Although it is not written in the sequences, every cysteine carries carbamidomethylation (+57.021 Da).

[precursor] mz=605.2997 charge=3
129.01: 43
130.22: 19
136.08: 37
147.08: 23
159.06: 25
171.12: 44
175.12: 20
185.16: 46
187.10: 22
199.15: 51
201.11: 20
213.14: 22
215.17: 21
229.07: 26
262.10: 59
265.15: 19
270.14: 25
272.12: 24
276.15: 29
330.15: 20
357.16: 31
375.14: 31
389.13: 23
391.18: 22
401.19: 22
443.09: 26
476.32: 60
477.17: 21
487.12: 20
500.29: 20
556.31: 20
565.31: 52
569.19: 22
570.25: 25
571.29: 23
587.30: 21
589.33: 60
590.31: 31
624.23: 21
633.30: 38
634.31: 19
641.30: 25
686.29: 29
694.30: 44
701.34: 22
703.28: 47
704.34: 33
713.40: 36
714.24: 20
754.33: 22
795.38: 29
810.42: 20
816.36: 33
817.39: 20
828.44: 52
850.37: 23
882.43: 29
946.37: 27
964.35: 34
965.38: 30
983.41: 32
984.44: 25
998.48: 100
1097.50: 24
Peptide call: FKLDEESDFNLTLDK (very high, 99%)
PTMs: none; Precursor mass error: -0.5 ppm; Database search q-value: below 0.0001; From protein: Peptidase-like (Tery_1892, Q114C6); Measured neutral mass: 1812.877 Da; Order not shown by the fragments: F1-K2, D4-E5, E6-D8
Matched peaks:
476.32 → y4
589.33 → y5
262.10 → y2
703.28 → y6
129.01 → y1-H2O
633.30 → b5
713.40 → y12++
964.35 → b8
375.14 → y3
590.31 → y5 M+1
686.29 → y6-NH3
276.15 → b2
946.37 → b8-H2O
147.08 → y1
850.37 → y7
389.13 → b3
477.17 → y4 M+1
556.31 → b9++ or y14+++
634.31 → b5 M+1

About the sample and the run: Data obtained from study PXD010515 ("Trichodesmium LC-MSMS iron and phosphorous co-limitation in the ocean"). The sample is from Trichodesmium erythraeum IMS101. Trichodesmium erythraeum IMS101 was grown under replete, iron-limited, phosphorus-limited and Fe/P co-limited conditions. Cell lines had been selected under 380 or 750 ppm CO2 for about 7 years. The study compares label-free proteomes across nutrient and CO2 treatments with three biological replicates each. The sample: strain: IMS101. Protease used: trypsin. Measurements were performed with Orbitrap Fusion as the instrument. Fragment tolerance: 0.5 m/z.